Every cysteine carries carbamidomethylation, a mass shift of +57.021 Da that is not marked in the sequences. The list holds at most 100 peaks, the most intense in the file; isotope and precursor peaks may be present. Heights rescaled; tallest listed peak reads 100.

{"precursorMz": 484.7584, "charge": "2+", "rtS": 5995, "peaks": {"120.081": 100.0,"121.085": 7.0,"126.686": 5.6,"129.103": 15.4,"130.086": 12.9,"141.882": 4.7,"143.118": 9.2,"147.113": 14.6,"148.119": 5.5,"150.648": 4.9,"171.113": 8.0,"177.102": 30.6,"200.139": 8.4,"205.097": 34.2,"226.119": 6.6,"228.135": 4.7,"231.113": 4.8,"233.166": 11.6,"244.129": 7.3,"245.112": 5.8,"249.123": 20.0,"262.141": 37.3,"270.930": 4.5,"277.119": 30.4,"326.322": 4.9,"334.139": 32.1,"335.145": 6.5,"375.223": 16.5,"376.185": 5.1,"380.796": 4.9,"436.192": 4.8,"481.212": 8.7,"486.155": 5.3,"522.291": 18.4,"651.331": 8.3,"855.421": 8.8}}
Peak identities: 120.081 (Imm-F) | 121.085 (Imm-F iso1) | 129.103 (y1-18) | 130.086 (y1-17) | 143.118 (a2) | 147.113 (y1) | 171.113 (b2) | 177.102 (int(GF-28)) | 205.097 (int(GF)) | 244.129 (y2-18) | 245.112 (y2-17) | 249.123 (int(FE-28)) | 262.141 (y2) | 277.119 (int(FE)) | 334.139 (int(GFE)) | 335.145 (int(GFE) iso1) | 375.223 (y3) | 376.185 (int(FID)) | 522.291 (y4) | 651.331 (y5) | 855.421 (y7)
Interpretation: LGFEFIDK [almost certain]
Precursor mass error: +0.8 ppm
Share of listed intensity explained: 83%
Protein match: Acetyltransferase (PMI3461, B4F2M8)
Residues: 144-151
Observed mass: 967.502 Da

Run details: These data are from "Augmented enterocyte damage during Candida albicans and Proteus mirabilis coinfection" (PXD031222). Organisms in this study: Candida albicans and Proteus mirabilis HI4320. Recorded for this sample: strain: HI4320; medium: KBM cell culture medium; treatment: none (unconditioned medium); time: 5 h. Peptides were generated by digestion with trypsin. Instrument | Q Exactive HF.